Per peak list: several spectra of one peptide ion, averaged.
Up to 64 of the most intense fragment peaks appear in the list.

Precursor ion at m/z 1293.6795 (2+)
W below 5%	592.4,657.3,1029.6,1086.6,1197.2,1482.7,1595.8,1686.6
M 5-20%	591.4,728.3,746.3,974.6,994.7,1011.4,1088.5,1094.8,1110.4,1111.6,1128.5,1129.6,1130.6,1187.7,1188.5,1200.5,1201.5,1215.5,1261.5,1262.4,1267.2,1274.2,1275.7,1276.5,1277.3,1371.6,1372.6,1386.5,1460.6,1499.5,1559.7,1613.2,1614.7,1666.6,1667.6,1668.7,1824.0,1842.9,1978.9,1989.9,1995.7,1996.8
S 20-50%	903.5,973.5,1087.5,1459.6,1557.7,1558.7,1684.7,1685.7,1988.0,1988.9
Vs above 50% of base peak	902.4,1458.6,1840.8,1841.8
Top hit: VIDASIM[Oxidation]PSVVSGNLNAPTIMIAEK (99%)
Formula: C112H192N28O37S2
Cleavages seen: 12 of 24
Order not shown by the fragments: V1-I2, D3-A4, S5-I6, P8-V10, G13-N14, P18-I20, M21-K25
Marked peaks: y18 = 1840.8; y18 iso1 = 1841.8; y8 = 902.4; y14 = 1458.6; y15 = 1557.7; y14 iso1 = 1459.6; b17 = 1684.7; y15 iso1 = 1558.7; y10 = 1087.5; y19 = 1988.0; b17 iso1 = 1685.7; y8 iso1 = 903.5; y19 iso1 = 1988.9; y9 = 973.5; y13 = 1371.6; b11 = 1128.5; y5 = 591.4; b7 = 746.3; b17-NH3 = 1667.6; b20 = 1995.7; y11 = 1200.5; b7-H2O = 728.3; y19++ = 994.7; b20 iso1 = 1996.8; y23++ = 1187.7; b15 = 1499.5; b10-H2O = 1011.4; y13 iso1 = 1372.6; b17-NH3 iso1 = 1668.7; b17-H2O = 1666.6; y9 iso1 = 974.6; y21++ = 1094.8; b11 iso1 = 1129.6; b11-H2O = 1110.4; y11 iso1 = 1201.5; y10 iso1 = 1088.5; y18-NH3 = 1824.0; b11-H2O iso1 = 1111.6; b12 = 1215.5; b20-NH3 = 1978.9; b14 = 1386.5; b10 = 1029.6; b15-NH3 = 1482.7; y5 iso1 = 592.4; b16-H2O = 1595.8

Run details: The material is from Rattus norvegicus. The peptide ions were fragmented by CID. Fragment m/z values are accurate only to about 0.5.